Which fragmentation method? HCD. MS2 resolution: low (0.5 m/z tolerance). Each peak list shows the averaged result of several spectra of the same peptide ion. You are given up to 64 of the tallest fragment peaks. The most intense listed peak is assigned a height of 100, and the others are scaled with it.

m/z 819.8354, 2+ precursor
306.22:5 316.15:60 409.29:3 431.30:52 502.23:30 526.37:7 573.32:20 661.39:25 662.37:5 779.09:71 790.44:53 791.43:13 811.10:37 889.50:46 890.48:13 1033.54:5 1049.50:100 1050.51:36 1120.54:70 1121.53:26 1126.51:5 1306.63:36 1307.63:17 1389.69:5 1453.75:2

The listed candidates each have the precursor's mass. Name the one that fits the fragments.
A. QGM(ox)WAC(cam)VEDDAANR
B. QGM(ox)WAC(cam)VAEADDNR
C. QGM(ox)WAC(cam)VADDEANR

A; QGM(ox)WAC(cam)VEDDAANR. Looking at matched b and y ions, we get 8 for A, 6 for B and 6 for C.

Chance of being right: 0.98
Peaks accounted for: 431.30 [y(4)], 661.39 [y(6) +DD], 790.44 [y(7) +E], 889.50 [y(8) +V], 1049.50 [y(9) +C(cam)], 1120.54 [y(10) +A], 1306.63 [y(11) +W], 1453.75 [y(12) +M(ox)], 316.15 [b(3)-NH3], 502.23 [b(4)-NH3], 573.32 [b(5)-NH3], 811.10 [precursor-H2O²⁺], 662.37 [y(6) 13C], 791.43 [y(7) 13C], 890.48 [y(8) 13C], 1050.51 [y(9) 13C], 1121.53 [y(10) 13C], 1307.63 [y(11) 13C]